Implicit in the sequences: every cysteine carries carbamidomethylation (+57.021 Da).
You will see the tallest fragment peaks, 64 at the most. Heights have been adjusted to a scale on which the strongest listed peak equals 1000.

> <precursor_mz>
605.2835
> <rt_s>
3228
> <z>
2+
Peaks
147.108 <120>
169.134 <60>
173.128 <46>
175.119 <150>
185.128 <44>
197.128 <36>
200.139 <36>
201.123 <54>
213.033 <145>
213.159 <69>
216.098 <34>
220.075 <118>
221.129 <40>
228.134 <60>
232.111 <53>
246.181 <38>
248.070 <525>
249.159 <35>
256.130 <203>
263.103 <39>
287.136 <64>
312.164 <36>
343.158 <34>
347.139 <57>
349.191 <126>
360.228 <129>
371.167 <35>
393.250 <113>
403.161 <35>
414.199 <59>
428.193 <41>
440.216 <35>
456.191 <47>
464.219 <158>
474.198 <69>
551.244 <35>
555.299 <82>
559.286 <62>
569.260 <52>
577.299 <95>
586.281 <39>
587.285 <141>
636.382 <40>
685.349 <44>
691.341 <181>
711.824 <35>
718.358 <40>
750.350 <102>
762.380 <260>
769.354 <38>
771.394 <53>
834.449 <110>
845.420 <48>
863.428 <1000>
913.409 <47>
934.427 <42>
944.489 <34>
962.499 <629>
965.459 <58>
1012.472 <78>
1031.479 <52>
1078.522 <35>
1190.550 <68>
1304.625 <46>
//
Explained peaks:
mz,ion
349.19,y3 +AMK
464.22,y4 +D
577.30,y5 +I
691.34,y6 +N
762.38,y7 +A
863.43,y8 +T
962.50,y9 +V
248.07,b2 +SC
347.14,b3 +V
559.29,y5-18
845.42,y8-18
944.49,y9-18
220.08,a2
173.13,internal VT-28
200.14,internal NI-28
201.12,internal VT
228.13,internal NI
287.14,internal TAN
343.16,internal NID
414.20,internal ANID
Interpretation: SCVTANIDAMK 99%
Error: -0.4 ppm
Explained intensity: 56%
Bonds covered: 7 of 10
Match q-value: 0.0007
Protein: Uncharacterized protein (g.42291, A0A1B6FCV9)
Measured neutral mass: 1208.552 Da

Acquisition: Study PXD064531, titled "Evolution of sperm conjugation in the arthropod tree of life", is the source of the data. Sample conditions: organism: Cuerna striata; material: spermatostyles (pooled from several males); extract: SDS-PAGE gel slice, in-gel tryptic digest; fraction: gel slice 2. Digestion of the proteins employed trypsin. Acquisition was done on Orbitrap Fusion Lumos.